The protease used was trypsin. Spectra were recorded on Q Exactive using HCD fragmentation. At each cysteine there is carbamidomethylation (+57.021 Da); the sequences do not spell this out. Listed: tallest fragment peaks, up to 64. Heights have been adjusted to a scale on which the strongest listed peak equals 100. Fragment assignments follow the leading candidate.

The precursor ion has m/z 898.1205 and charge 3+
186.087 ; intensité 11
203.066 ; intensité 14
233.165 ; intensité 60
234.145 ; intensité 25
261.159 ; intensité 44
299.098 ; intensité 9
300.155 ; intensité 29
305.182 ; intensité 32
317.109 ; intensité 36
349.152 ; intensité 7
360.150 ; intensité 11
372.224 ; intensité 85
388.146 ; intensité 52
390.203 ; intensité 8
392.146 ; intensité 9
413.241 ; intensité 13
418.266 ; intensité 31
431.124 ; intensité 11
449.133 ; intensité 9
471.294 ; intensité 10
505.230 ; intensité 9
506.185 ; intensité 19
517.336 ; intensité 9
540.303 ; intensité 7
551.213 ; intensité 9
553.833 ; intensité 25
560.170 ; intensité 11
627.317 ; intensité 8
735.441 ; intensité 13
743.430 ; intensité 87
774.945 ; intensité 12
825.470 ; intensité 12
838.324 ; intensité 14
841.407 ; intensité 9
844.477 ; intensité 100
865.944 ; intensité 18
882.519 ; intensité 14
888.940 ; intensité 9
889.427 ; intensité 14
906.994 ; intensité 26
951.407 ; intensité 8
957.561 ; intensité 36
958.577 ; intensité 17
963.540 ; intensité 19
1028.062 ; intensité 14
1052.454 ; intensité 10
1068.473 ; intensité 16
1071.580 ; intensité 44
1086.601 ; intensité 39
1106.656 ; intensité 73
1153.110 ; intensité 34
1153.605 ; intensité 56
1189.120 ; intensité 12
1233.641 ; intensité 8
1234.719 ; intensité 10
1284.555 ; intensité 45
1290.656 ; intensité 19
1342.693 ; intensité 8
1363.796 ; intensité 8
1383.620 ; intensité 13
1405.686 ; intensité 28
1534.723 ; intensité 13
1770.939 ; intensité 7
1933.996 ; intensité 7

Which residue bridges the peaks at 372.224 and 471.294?
The residue matching the gap of 99.070 is valine (V), residue mass 99.068.

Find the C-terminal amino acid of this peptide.
Lysine, symbol K.

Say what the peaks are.
y4 at 372.224 | y5 at 471.294 | y11 at 1106.656 | y11(2+) at 553.833 | y13 at 1363.796 | y15(2+) at 774.945 | y16(2+) at 825.470 | y17(2+) at 906.994 | y18(2+) at 963.540 | y19(2+) at 1028.062 | y20(2+) at 1071.580 | y21(2+) at 1153.110 | b2 at 203.066 | b3 at 317.109 | b4 at 388.146 | b5 at 551.213 | b3-H2O at 299.098 | a4 at 360.150 | int. NAY at 349.152 | y21(2+) isotope at 1153.605

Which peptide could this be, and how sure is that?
{"SDNAYSEIYTGQEKPPSILQVPGAK": "99%"}

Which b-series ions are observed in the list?
b2, b3, b4 and b5.